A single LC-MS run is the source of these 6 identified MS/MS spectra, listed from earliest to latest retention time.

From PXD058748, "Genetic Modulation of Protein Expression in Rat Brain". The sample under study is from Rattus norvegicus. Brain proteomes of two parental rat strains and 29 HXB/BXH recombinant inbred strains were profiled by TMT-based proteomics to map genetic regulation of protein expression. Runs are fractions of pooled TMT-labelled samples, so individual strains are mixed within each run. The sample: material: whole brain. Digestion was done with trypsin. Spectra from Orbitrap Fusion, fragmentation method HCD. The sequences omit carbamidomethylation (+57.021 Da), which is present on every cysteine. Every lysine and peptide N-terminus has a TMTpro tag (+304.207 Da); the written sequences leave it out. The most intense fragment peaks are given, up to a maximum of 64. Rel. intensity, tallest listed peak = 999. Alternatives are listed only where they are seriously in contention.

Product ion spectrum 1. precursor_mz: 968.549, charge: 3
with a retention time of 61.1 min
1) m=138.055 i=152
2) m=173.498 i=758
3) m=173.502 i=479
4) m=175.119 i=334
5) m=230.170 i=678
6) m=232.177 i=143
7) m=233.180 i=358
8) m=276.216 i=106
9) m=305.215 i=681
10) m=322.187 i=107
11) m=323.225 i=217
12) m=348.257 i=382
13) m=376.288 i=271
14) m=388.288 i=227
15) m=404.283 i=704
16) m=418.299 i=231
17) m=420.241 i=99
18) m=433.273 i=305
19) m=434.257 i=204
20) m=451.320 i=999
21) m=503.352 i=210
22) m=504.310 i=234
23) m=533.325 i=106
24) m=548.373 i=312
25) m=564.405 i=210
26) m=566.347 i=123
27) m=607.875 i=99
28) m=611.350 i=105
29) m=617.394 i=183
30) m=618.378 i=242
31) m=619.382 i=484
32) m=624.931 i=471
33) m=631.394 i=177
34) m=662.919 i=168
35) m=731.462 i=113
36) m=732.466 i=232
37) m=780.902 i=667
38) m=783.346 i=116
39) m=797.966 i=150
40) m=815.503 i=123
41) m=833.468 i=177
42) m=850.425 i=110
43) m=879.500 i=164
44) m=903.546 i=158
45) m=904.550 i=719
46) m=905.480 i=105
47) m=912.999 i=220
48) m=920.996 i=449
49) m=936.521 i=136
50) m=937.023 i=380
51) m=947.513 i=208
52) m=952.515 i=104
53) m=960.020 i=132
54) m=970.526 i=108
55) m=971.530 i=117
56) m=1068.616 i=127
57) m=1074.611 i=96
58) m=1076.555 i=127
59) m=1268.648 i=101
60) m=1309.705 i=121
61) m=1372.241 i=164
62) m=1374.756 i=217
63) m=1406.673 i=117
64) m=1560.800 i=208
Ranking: {"QALESHPLEPGRPLPSPNDLK": "90%"}
Share of listed intensity explained: 21%
Marked peaks:
1) m=138.055 i=152 (?)
2) m=173.498 i=758 (?)
3) m=173.502 i=479 (?)
4) m=175.119 i=334 (?)
5) m=230.170 i=678 (?)
6) m=232.177 i=143 (?)
7) m=233.180 i=358 (?)
8) m=276.216 i=106 (?)
9) m=305.215 i=681 (intact tag)
10) m=322.187 i=107 (?)
11) m=323.225 i=217 (?)
12) m=348.257 i=382 (?)
13) m=376.288 i=271 (?)
14) m=388.288 i=227 (?)
15) m=404.283 i=704 (?)
16) m=418.299 i=231 (?)
17) m=420.241 i=99 (?)
18) m=433.273 i=305 (b1+)
19) m=434.257 i=204 (?)
20) m=451.320 i=999 (y1+)
21) m=503.352 i=210 (?)
22) m=504.310 i=234 (b2+)
23) m=533.325 i=106 (?)
24) m=548.373 i=312 (?)
25) m=564.405 i=210 (y2+)
26) m=566.347 i=123 (?)
27) m=607.875 i=99 (?)
28) m=611.350 i=105 (?)
29) m=617.394 i=183 (b3+)
30) m=618.378 i=242 (?)
31) m=619.382 i=484 (?)
32) m=624.931 i=471 (?)
33) m=631.394 i=177 (?)
34) m=662.919 i=168 (?)
35) m=731.462 i=113 (?)
36) m=732.466 i=232 (?)
37) m=780.902 i=667 (?)
38) m=783.346 i=116 (?)
39) m=797.966 i=150 (y12++)
40) m=815.503 i=123 (?)
41) m=833.468 i=177 (b5+)
42) m=850.425 i=110 (?)
43) m=879.500 i=164 (?)
44) m=903.546 i=158 (?)
45) m=904.550 i=719 (?)
46) m=905.480 i=105 (?)
47) m=912.999 i=220 (?)
48) m=920.996 i=449 (?)
49) m=936.521 i=136 (?)
50) m=937.023 i=380 (?)
51) m=947.513 i=208 (?)
52) m=952.515 i=104 (b6-H2O+)
53) m=960.020 i=132 (?)
54) m=970.526 i=108 (b6+)
55) m=971.530 i=117 (b6+ isotope)
56) m=1068.616 i=127 (?)
57) m=1074.611 i=96 (y7+)
58) m=1076.555 i=127 (?)
59) m=1268.648 i=101 (?)
60) m=1309.705 i=121 (b9+)
61) m=1372.241 i=164 (?)
62) m=1374.756 i=217 (?)
63) m=1406.673 i=117 (?)
64) m=1560.800 i=208 (?)

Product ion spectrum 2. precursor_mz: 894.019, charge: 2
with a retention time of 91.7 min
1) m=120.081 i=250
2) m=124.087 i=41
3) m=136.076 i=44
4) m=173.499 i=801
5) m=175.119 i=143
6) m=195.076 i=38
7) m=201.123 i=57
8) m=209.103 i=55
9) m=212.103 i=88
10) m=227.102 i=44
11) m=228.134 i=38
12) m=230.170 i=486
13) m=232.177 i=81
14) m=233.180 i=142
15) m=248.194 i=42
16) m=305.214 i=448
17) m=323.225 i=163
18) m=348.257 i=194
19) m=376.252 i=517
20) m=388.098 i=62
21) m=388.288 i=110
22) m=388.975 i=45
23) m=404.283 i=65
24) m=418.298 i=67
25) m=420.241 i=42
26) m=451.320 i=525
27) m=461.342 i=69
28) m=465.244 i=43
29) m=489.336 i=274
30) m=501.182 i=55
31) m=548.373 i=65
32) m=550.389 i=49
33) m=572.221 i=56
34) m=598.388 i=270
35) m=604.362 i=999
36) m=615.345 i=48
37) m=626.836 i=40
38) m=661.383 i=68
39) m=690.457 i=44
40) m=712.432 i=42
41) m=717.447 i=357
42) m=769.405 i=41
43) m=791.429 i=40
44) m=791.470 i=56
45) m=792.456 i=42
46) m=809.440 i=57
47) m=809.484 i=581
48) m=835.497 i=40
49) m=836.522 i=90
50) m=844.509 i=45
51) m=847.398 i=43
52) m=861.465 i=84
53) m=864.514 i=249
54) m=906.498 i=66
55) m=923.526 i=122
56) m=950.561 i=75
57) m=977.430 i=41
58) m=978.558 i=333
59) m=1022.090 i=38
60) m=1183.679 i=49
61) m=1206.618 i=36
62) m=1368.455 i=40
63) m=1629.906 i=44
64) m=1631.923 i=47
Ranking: {"AIDLFNPNFK": "99%"}
Share of listed intensity explained: 61%; From protein: Small ribosomal subunit protein mS23 (Mrps23, D3ZIN7); Protein positions: 84-93
Marked peaks:
1) m=120.081 i=250 (F immonium)
2) m=124.087 i=41 (?)
3) m=136.076 i=44 (?)
4) m=173.499 i=801 (?)
5) m=175.119 i=143 (?)
6) m=195.076 i=38 (?)
7) m=201.123 i=57 (?)
8) m=209.103 i=55 (?)
9) m=212.103 i=88 (internal NP)
10) m=227.102 i=44 (?)
11) m=228.134 i=38 (?)
12) m=230.170 i=486 (?)
13) m=232.177 i=81 (?)
14) m=233.180 i=142 (?)
15) m=248.194 i=42 (?)
16) m=305.214 i=448 (intact tag)
17) m=323.225 i=163 (?)
18) m=348.257 i=194 (a1+)
19) m=376.252 i=517 (b1+)
20) m=388.098 i=62 (?)
21) m=388.288 i=110 (?)
22) m=388.975 i=45 (?)
23) m=404.283 i=65 (?)
24) m=418.298 i=67 (?)
25) m=420.241 i=42 (?)
26) m=451.320 i=525 (y1+)
27) m=461.342 i=69 (a2+)
28) m=465.244 i=43 (?)
29) m=489.336 i=274 (b2+)
30) m=501.182 i=55 (?)
31) m=548.373 i=65 (?)
32) m=550.389 i=49 (?)
33) m=572.221 i=56 (?)
34) m=598.388 i=270 (y2+)
35) m=604.362 i=999 (b3+)
36) m=615.345 i=48 (?)
37) m=626.836 i=40 (?)
38) m=661.383 i=68 (?)
39) m=690.457 i=44 (?)
40) m=712.432 i=42 (y3+)
41) m=717.447 i=357 (b4+)
42) m=769.405 i=41 (?)
43) m=791.429 i=40 (?)
44) m=791.470 i=56 (y4-H2O+)
45) m=792.456 i=42 (y4-NH3+)
46) m=809.440 i=57 (?)
47) m=809.484 i=581 (y4+)
48) m=835.497 i=40 (?)
49) m=836.522 i=90 (a5+)
50) m=844.509 i=45 (?)
51) m=847.398 i=43 (?)
52) m=861.465 i=84 (?)
53) m=864.514 i=249 (b5+)
54) m=906.498 i=66 (y5-NH3+)
55) m=923.526 i=122 (y5+)
56) m=950.561 i=75 (a6+)
57) m=977.430 i=41 (?)
58) m=978.558 i=333 (b6+)
59) m=1022.090 i=38 (?)
60) m=1183.679 i=49 (y7+)
61) m=1206.618 i=36 (?)
62) m=1368.455 i=40 (?)
63) m=1629.906 i=44 (?)
64) m=1631.923 i=47 (?)

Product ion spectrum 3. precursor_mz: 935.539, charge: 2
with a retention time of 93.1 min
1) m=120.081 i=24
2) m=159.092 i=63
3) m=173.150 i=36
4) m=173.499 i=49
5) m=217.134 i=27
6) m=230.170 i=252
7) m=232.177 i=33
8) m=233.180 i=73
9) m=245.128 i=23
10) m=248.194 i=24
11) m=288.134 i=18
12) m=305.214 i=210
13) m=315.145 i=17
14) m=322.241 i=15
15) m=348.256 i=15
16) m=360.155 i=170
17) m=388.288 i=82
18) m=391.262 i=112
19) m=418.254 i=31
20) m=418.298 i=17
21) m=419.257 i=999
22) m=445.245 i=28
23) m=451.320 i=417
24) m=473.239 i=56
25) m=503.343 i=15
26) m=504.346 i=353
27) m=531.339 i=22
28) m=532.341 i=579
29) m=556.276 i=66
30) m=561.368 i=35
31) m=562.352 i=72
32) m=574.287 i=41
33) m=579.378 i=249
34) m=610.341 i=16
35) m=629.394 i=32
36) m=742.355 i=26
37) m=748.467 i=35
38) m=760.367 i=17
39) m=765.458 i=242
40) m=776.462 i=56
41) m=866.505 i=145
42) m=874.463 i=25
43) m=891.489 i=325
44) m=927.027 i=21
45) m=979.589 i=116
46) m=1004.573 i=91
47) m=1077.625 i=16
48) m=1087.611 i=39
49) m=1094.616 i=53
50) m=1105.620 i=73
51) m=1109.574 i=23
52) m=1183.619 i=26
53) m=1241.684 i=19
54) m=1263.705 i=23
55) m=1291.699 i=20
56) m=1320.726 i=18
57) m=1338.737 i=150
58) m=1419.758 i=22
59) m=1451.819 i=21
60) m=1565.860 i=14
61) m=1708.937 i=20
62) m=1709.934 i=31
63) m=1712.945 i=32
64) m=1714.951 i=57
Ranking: {"NLPFDLTWQK": "99%"}
Share of listed intensity explained: 83%
Marked peaks:
1) m=120.081 i=24 (F immonium)
2) m=159.092 i=63 (W immonium)
3) m=173.150 i=36 (?)
4) m=173.499 i=49 (?)
5) m=217.134 i=27 (internal PF-CO)
6) m=230.170 i=252 (?)
7) m=232.177 i=33 (?)
8) m=233.180 i=73 (?)
9) m=245.128 i=23 (internal PF)
10) m=248.194 i=24 (?)
11) m=288.134 i=18 (internal TW)
12) m=305.214 i=210 (intact tag)
13) m=315.145 i=17 (internal WQ)
14) m=322.241 i=15 (?)
15) m=348.256 i=15 (?)
16) m=360.155 i=170 (internal PFD)
17) m=388.288 i=82 (?)
18) m=391.262 i=112 (a1+)
19) m=418.254 i=31 (?)
20) m=418.298 i=17 (?)
21) m=419.257 i=999 (b1+)
22) m=445.245 i=28 (?)
23) m=451.320 i=417 (y1+)
24) m=473.239 i=56 (internal LPFD)
25) m=503.343 i=15 (?)
26) m=504.346 i=353 (a2+)
27) m=531.339 i=22 (?)
28) m=532.341 i=579 (b2+)
29) m=556.276 i=66 (?)
30) m=561.368 i=35 (y2-H2O+)
31) m=562.352 i=72 (y2-NH3+)
32) m=574.287 i=41 (internal PFDLT)
33) m=579.378 i=249 (y2+)
34) m=610.341 i=16 (?)
35) m=629.394 i=32 (b3+)
36) m=742.355 i=26 (?)
37) m=748.467 i=35 (a4+)
38) m=760.367 i=17 (internal PFDLTW)
39) m=765.458 i=242 (y3+)
40) m=776.462 i=56 (b4+)
41) m=866.505 i=145 (y4+)
42) m=874.463 i=25 (b5-NH3+)
43) m=891.489 i=325 (b5+)
44) m=927.027 i=21 (parent-NH3++)
45) m=979.589 i=116 (y5+)
46) m=1004.573 i=91 (b6+)
47) m=1077.625 i=16 (a7+)
48) m=1087.611 i=39 (b7-H2O+)
49) m=1094.616 i=53 (y6+)
50) m=1105.620 i=73 (b7+)
51) m=1109.574 i=23 (?)
52) m=1183.619 i=26 (?)
53) m=1241.684 i=19 (y7+)
54) m=1263.705 i=23 (a8+)
55) m=1291.699 i=20 (b8+)
56) m=1320.726 i=18 (y8-H2O+)
57) m=1338.737 i=150 (y8+)
58) m=1419.758 i=22 (b9+)
59) m=1451.819 i=21 (y9+)
60) m=1565.860 i=14 (?)
61) m=1708.937 i=20 (?)
62) m=1709.934 i=31 (?)
63) m=1712.945 i=32 (?)
64) m=1714.951 i=57 (?)

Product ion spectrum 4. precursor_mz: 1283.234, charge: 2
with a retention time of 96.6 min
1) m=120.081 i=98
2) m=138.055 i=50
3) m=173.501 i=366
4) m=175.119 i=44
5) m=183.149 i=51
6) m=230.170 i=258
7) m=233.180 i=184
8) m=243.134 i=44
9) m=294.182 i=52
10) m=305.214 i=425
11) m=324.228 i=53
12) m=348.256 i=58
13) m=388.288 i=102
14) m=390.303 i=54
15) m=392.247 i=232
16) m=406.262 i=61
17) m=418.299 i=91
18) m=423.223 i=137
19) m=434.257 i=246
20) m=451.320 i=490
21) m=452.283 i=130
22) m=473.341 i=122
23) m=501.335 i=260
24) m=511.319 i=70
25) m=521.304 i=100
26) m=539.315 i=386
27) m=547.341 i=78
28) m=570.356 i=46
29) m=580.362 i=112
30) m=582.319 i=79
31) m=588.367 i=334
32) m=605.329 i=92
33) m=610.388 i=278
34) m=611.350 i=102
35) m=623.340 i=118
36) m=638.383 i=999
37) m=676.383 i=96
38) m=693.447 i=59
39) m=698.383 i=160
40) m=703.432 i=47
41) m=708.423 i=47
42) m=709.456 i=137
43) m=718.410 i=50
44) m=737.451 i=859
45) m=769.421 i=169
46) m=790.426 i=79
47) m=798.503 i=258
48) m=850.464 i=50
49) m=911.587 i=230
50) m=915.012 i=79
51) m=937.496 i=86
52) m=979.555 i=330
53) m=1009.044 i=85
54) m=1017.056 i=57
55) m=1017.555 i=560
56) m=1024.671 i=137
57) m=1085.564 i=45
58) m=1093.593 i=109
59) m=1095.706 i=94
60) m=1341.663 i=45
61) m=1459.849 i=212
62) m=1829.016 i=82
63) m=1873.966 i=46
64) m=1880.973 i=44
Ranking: {"SFVVPPVELSINPLASCK": "99%"}
Share of listed intensity explained: 51%
Marked peaks:
1) m=120.081 i=98 (F immonium)
2) m=138.055 i=50 (?)
3) m=173.501 i=366 (?)
4) m=175.119 i=44 (?)
5) m=183.149 i=51 (?)
6) m=230.170 i=258 (?)
7) m=233.180 i=184 (?)
8) m=243.134 i=44 (internal EL)
9) m=294.182 i=52 (internal VPP)
10) m=305.214 i=425 (intact tag)
11) m=324.228 i=53 (?)
12) m=348.256 i=58 (?)
13) m=388.288 i=102 (?)
14) m=390.303 i=54 (?)
15) m=392.247 i=232 (b1+)
16) m=406.262 i=61 (?)
17) m=418.299 i=91 (?)
18) m=423.223 i=137 (internal PPVE)
19) m=434.257 i=246 (?)
20) m=451.320 i=490 (y1+)
21) m=452.283 i=130 (?)
22) m=473.341 i=122 (?)
23) m=501.335 i=260 (?)
24) m=511.319 i=70 (a2+)
25) m=521.304 i=100 (b2-H2O+)
26) m=539.315 i=386 (b2+)
27) m=547.341 i=78 (?)
28) m=570.356 i=46 (?)
29) m=580.362 i=112 (?)
30) m=582.319 i=79 (?)
31) m=588.367 i=334 (?)
32) m=605.329 i=92 (?)
33) m=610.388 i=278 (a3+)
34) m=611.350 i=102 (y2+)
35) m=623.340 i=118 (internal PPVELS)
36) m=638.383 i=999 (b3+)
37) m=676.383 i=96 (?)
38) m=693.447 i=59 (?)
39) m=698.383 i=160 (y3+)
40) m=703.432 i=47 (?)
41) m=708.423 i=47 (?)
42) m=709.456 i=137 (a4+)
43) m=718.410 i=50 (?)
44) m=737.451 i=859 (b4+)
45) m=769.421 i=169 (y4+)
46) m=790.426 i=79 (?)
47) m=798.503 i=258 (?)
48) m=850.464 i=50 (?)
49) m=911.587 i=230 (?)
50) m=915.012 i=79 (y14++)
51) m=937.496 i=86 (?)
52) m=979.555 i=330 (y6+)
53) m=1009.044 i=85 (?)
54) m=1017.056 i=57 (?)
55) m=1017.555 i=560 (?)
56) m=1024.671 i=137 (?)
57) m=1085.564 i=45 (?)
58) m=1093.593 i=109 (y7+)
59) m=1095.706 i=94 (?)
60) m=1341.663 i=45 (?)
61) m=1459.849 i=212 (?)
62) m=1829.016 i=82 (y14+)
63) m=1873.966 i=46 (?)
64) m=1880.973 i=44 (?)

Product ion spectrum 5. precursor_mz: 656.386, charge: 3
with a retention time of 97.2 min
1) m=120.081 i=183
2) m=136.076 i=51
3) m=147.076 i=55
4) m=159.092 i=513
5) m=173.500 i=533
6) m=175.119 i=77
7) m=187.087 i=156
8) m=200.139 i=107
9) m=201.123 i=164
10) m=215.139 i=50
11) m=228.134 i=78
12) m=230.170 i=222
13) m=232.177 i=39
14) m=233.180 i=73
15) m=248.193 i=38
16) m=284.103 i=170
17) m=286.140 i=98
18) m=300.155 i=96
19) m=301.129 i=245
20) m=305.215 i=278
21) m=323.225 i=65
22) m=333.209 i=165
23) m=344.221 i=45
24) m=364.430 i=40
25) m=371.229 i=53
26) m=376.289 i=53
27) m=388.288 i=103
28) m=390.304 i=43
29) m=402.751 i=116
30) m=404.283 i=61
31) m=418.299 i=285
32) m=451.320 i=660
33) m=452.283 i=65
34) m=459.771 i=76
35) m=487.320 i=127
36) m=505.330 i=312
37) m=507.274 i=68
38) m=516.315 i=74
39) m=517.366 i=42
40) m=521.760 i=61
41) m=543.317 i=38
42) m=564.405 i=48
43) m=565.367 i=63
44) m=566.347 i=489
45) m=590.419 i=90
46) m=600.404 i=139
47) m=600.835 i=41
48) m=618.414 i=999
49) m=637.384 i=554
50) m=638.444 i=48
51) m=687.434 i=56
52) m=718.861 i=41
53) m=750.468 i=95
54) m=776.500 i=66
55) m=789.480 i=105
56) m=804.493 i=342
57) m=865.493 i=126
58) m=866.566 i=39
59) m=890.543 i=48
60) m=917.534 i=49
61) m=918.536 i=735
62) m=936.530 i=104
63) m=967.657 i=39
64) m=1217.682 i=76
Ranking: {"LSIWNIADIADK": "99%"}
Share of listed intensity explained: 67%; From protein: WD repeat-containing protein 7 (Wdr7, Q9ERH3); Protein positions: 353-364
Marked peaks:
1) m=120.081 i=183 (?)
2) m=136.076 i=51 (?)
3) m=147.076 i=55 (?)
4) m=159.092 i=513 (W immonium)
5) m=173.500 i=533 (?)
6) m=175.119 i=77 (?)
7) m=187.087 i=156 (?)
8) m=200.139 i=107 (internal NI-CO)
9) m=201.123 i=164 (internal SI)
10) m=215.139 i=50 (?)
11) m=228.134 i=78 (internal NI)
12) m=230.170 i=222 (?)
13) m=232.177 i=39 (?)
14) m=233.180 i=73 (?)
15) m=248.193 i=38 (?)
16) m=284.103 i=170 (?)
17) m=286.140 i=98 (?)
18) m=300.155 i=96 (internal IAD)
19) m=301.129 i=245 (internal WN)
20) m=305.215 i=278 (intact tag)
21) m=323.225 i=65 (?)
22) m=333.209 i=165 (?)
23) m=344.221 i=45 (?)
24) m=364.430 i=40 (?)
25) m=371.229 i=53 (?)
26) m=376.289 i=53 (?)
27) m=388.288 i=103 (?)
28) m=390.304 i=43 (a1+)
29) m=402.751 i=116 (?)
30) m=404.283 i=61 (?)
31) m=418.299 i=285 (b1+)
32) m=451.320 i=660 (y1+)
33) m=452.283 i=65 (?)
34) m=459.771 i=76 (?)
35) m=487.320 i=127 (b2-H2O+)
36) m=505.330 i=312 (b2+)
37) m=507.274 i=68 (?)
38) m=516.315 i=74 (?)
39) m=517.366 i=42 (?)
40) m=521.760 i=61 (?)
41) m=543.317 i=38 (?)
42) m=564.405 i=48 (?)
43) m=565.367 i=63 (?)
44) m=566.347 i=489 (y2+)
45) m=590.419 i=90 (a3+)
46) m=600.404 i=139 (b3-H2O+)
47) m=600.835 i=41 (?)
48) m=618.414 i=999 (b3+)
49) m=637.384 i=554 (y3+)
50) m=638.444 i=48 (?)
51) m=687.434 i=56 (?)
52) m=718.861 i=41 (?)
53) m=750.468 i=95 (y4+)
54) m=776.500 i=66 (a4+)
55) m=789.480 i=105 (?)
56) m=804.493 i=342 (b4+)
57) m=865.493 i=126 (y5+)
58) m=866.566 i=39 (?)
59) m=890.543 i=48 (a5+)
60) m=917.534 i=49 (?)
61) m=918.536 i=735 (b5+)
62) m=936.530 i=104 (y6+)
63) m=967.657 i=39 (?)
64) m=1217.682 i=76 (b8+)

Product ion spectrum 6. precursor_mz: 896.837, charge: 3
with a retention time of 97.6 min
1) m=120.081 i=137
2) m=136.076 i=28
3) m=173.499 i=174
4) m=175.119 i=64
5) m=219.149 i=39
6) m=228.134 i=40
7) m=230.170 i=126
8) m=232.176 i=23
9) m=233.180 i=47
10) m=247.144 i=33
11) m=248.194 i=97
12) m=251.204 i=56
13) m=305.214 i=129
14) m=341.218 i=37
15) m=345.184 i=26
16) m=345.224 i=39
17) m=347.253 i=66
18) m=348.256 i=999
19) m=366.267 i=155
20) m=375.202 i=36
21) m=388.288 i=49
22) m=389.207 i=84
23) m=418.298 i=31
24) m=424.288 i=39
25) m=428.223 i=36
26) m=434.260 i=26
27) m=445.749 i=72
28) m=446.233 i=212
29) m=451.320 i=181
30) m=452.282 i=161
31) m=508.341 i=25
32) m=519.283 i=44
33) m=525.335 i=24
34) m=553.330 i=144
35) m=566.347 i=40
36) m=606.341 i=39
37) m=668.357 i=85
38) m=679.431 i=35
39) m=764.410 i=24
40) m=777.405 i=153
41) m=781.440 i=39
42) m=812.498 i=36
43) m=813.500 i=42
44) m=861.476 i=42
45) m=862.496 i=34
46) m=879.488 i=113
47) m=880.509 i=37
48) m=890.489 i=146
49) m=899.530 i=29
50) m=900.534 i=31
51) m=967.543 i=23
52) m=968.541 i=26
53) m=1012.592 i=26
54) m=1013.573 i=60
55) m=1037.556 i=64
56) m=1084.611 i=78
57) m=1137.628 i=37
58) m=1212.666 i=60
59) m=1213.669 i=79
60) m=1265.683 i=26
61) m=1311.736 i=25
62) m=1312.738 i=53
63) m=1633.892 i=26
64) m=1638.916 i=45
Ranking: {"SVDNGIFVQLVQANSPASLVGLR": "99%"}
Share of listed intensity explained: 24%; From protein: Syntenin-1 (Sdcbp, Q9JI92); Protein positions: 133-155
Marked peaks:
1) m=120.081 i=137 (F immonium)
2) m=136.076 i=28 (?)
3) m=173.499 i=174 (?)
4) m=175.119 i=64 (y1+)
5) m=219.149 i=39 (?)
6) m=228.134 i=40 (?)
7) m=230.170 i=126 (?)
8) m=232.176 i=23 (?)
9) m=233.180 i=47 (?)
10) m=247.144 i=33 (?)
11) m=248.194 i=97 (?)
12) m=251.204 i=56 (?)
13) m=305.214 i=129 (intact tag)
14) m=341.218 i=37 (?)
15) m=345.184 i=26 (?)
16) m=345.224 i=39 (y3+)
17) m=347.253 i=66 (?)
18) m=348.256 i=999 (?)
19) m=366.267 i=155 (?)
20) m=375.202 i=36 (?)
21) m=388.288 i=49 (?)
22) m=389.207 i=84 (?)
23) m=418.298 i=31 (?)
24) m=424.288 i=39 (?)
25) m=428.223 i=36 (?)
26) m=434.260 i=26 (?)
27) m=445.749 i=72 (?)
28) m=446.233 i=212 (?)
29) m=451.320 i=181 (?)
30) m=452.282 i=161 (?)
31) m=508.341 i=25 (?)
32) m=519.283 i=44 (?)
33) m=525.335 i=24 (?)
34) m=553.330 i=144 (?)
35) m=566.347 i=40 (?)
36) m=606.341 i=39 (b3+)
37) m=668.357 i=85 (?)
38) m=679.431 i=35 (?)
39) m=764.410 i=24 (?)
40) m=777.405 i=153 (b5+)
41) m=781.440 i=39 (?)
42) m=812.498 i=36 (y8+)
43) m=813.500 i=42 (?)
44) m=861.476 i=42 (?)
45) m=862.496 i=34 (a6+)
46) m=879.488 i=113 (?)
47) m=880.509 i=37 (?)
48) m=890.489 i=146 (b6+)
49) m=899.530 i=29 (y9+)
50) m=900.534 i=31 (y9+ isotope)
51) m=967.543 i=23 (?)
52) m=968.541 i=26 (?)
53) m=1012.592 i=26 (?)
54) m=1013.573 i=60 (y10+)
55) m=1037.556 i=64 (b7+)
56) m=1084.611 i=78 (y11+)
57) m=1137.628 i=37 (?)
58) m=1212.666 i=60 (y12+)
59) m=1213.669 i=79 (y12+ isotope)
60) m=1265.683 i=26 (?)
61) m=1311.736 i=25 (y13+)
62) m=1312.738 i=53 (?)
63) m=1633.892 i=26 (?)
64) m=1638.916 i=45 (?)